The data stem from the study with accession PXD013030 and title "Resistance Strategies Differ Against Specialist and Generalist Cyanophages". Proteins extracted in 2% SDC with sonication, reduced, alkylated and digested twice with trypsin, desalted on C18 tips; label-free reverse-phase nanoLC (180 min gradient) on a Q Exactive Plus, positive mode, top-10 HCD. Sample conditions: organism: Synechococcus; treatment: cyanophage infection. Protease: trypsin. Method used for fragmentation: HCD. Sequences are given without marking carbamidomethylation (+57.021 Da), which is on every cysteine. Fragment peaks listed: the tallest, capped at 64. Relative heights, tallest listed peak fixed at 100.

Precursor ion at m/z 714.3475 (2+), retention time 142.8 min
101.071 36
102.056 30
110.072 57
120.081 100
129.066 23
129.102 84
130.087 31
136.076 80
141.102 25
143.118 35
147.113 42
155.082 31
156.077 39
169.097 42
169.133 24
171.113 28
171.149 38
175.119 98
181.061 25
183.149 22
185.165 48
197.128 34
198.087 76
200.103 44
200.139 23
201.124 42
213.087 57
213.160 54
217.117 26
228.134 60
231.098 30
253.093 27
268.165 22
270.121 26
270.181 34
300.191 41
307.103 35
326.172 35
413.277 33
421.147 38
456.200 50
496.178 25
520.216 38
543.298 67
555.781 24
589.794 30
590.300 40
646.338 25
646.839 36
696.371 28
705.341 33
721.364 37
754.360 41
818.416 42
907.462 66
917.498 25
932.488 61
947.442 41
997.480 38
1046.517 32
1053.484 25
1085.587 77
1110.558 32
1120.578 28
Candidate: AGVFNNAAQVWNH
Certainty: high
Molecular formula: C64H90N20O18
Monoisotopic mass: 1426.6742 Da
Share of listed intensity explained: 21%
Cleavages seen: 7 of 12
Precursor neutral mass: 1426.680 Da
Explained peaks:
101.07 a2
110.07 immonium H
120.08 immonium F
129.07 b2
156.08 y1
200.14 a3
228.13 b3
253.09 y2-NH3
270.12 y2
456.20 y3
705.34 precursor-H2O 2+
754.36 y6
1053.48 y9